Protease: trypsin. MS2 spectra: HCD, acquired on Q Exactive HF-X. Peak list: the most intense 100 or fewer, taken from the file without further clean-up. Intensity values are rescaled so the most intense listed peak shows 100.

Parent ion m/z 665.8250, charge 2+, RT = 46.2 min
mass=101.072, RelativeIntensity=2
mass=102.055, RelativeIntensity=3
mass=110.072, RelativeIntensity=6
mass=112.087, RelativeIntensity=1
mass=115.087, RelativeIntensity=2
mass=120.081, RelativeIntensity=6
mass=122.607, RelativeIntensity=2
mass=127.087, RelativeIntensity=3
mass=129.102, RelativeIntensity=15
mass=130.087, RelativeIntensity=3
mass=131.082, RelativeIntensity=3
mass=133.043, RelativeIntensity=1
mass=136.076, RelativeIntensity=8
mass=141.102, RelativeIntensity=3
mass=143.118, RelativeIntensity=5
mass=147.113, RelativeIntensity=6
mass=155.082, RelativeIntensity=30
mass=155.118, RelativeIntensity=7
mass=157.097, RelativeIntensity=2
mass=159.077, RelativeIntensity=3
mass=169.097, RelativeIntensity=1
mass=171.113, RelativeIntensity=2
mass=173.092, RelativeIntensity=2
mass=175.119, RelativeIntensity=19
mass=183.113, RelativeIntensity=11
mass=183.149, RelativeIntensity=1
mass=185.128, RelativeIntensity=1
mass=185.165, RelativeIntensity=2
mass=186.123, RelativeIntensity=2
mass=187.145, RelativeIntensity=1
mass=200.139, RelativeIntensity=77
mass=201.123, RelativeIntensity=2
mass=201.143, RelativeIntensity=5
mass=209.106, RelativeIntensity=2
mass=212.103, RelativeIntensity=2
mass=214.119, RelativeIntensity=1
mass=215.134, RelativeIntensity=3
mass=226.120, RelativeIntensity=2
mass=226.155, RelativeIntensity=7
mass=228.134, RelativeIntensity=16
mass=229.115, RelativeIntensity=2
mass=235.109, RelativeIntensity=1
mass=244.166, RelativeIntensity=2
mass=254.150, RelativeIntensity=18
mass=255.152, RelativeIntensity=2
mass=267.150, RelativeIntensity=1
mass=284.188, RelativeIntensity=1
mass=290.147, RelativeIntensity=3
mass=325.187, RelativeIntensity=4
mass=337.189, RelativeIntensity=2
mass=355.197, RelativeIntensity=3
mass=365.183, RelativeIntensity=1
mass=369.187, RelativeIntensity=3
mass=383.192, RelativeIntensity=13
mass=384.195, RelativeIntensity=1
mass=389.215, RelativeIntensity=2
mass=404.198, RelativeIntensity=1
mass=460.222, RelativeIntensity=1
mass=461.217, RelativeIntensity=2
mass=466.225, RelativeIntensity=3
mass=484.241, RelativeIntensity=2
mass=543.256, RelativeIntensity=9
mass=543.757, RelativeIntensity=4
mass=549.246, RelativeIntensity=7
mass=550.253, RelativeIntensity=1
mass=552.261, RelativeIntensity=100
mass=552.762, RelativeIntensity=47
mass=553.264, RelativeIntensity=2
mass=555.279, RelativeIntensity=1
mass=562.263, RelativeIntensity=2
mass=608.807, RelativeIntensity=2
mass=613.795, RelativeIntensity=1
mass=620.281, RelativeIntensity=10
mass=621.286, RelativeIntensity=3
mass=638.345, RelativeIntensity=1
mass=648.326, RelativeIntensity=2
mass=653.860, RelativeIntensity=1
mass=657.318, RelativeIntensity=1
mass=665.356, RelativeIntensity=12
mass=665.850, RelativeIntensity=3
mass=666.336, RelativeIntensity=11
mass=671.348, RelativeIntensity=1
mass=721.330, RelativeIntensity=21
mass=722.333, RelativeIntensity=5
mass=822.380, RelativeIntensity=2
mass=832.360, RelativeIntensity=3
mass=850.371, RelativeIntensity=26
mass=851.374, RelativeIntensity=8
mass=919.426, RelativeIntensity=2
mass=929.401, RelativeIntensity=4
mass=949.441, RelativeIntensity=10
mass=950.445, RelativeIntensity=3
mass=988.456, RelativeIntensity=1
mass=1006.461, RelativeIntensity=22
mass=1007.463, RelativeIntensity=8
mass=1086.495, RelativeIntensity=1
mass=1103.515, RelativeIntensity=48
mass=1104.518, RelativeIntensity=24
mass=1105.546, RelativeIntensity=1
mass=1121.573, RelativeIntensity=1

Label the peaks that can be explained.
m/z 102.055: E immonium
m/z 112.087: R-NH3 immonium
m/z 127.087: int PG-CO
m/z 129.102: int GV-CO
m/z 133.043: C(cam) immonium
m/z 155.082: int PG
m/z 157.097: int GV
m/z 173.092: int TA
m/z 175.119: y1
m/z 200.139: a2
m/z 201.143: a2 M+1
m/z 228.134: b2
m/z 254.150: int PGV
m/z 255.152: int PGV M+1
m/z 290.147: y2
m/z 325.187: b3
m/z 365.183: b4-NH3
m/z 383.192: int PGVE
m/z 384.195: int PGVE M+1
m/z 389.215: y3
m/z 484.241: int PGVET
m/z 543.256: y10-H2O++
m/z 543.757: y10-H2O++ M+1
m/z 549.246: y4
m/z 550.253: y4 M+1
m/z 552.261: y10++
m/z 552.762: y10++ M+1
m/z 553.264: y10++ M+2
m/z 555.279: int PGVETA
m/z 608.807: y11++
m/z 620.281: y5
m/z 621.286: y5 M+1
m/z 721.330: y6
m/z 722.333: y6 M+1
m/z 832.360: y7-H2O
m/z 850.371: y7
m/z 851.374: y7 M+1
m/z 949.441: y8
m/z 950.445: y8 M+1
m/z 988.456: y9-H2O
m/z 1006.461: y9
m/z 1007.463: y9 M+1
m/z 1086.495: y10-NH3
m/z 1103.515: y10
m/z 1104.518: y10 M+1

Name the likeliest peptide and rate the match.
NLPGVETAC[Carbamidomethyl]VDR (confidence 0.99)

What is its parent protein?
Large ribosomal subunit protein uL4 C-terminal domain-containing protein (Esi_0454_0002, D7G1N6), residues 221 to 232.

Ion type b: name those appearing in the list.
b2 and b3.

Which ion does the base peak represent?
The m/z 552.261 peak is y10++, meaning the last 10 residues (PGVETACVDR), charge 2+.

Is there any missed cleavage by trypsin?
No.